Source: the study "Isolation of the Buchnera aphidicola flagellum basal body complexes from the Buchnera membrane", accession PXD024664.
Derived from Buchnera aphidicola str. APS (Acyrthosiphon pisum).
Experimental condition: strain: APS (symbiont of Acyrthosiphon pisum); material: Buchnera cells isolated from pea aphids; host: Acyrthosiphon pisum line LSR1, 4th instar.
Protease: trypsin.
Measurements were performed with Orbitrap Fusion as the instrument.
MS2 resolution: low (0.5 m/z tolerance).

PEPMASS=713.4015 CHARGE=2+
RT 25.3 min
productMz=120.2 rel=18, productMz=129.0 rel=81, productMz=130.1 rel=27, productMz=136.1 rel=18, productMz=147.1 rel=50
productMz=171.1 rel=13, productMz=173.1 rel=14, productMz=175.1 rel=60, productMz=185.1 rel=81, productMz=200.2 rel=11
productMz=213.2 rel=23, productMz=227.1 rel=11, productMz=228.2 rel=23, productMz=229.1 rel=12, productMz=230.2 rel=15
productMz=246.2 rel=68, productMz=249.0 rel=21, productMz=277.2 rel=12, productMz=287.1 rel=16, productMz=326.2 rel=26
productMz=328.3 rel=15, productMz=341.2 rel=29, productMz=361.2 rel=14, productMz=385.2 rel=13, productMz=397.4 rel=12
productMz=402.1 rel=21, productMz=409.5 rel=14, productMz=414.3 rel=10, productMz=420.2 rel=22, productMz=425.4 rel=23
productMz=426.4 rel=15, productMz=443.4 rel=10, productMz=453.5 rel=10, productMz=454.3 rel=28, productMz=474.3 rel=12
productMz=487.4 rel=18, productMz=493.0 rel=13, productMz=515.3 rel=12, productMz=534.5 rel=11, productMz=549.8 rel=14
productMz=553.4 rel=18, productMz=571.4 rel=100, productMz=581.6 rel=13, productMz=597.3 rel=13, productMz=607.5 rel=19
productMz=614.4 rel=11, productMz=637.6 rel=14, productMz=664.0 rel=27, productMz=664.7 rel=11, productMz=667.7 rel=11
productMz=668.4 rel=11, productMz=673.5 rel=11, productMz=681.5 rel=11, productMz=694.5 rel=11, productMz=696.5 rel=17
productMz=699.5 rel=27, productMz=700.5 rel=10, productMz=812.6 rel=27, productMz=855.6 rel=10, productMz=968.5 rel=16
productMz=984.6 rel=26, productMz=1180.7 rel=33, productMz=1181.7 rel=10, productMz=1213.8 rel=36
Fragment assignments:
y1 +K: 147.1
y2 +V: 246.2
y3 +D: 361.2
y4 +L: 474.3
y5 +P: 571.4
y6 +K: 699.5
y7 +I: 812.6
y9 +GD: 984.6
y9 2+: 493.0
y11 +DN: 1213.8
y11 2+: 607.5
y12 2+ +L: 664.0
b2 +VL: 213.2
b3 +D: 328.3
b6 +NGD: 614.4
b8 +IK: 855.6
b11 +PLD: 1180.7
y1-H2O: 129.0
y2-H2O: 228.2
y5-H2O: 553.4
y6-H2O: 681.5
b4-NH3: 425.4
b6-NH3: 597.3
a2: 185.1
a4: 414.3
y6 isotope: 700.5
b11 isotope: 1181.7
Proposed sequence: VLDNGDIKPLDVK
Confidence in the match: near certain
Also possible: nothing close
Theoretical neutral mass: 1424.7875 Da | Explained intensity: 56% | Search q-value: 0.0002 | Observed mass: 1424.788 Da | Order not fixed by the main ion series: G5-D6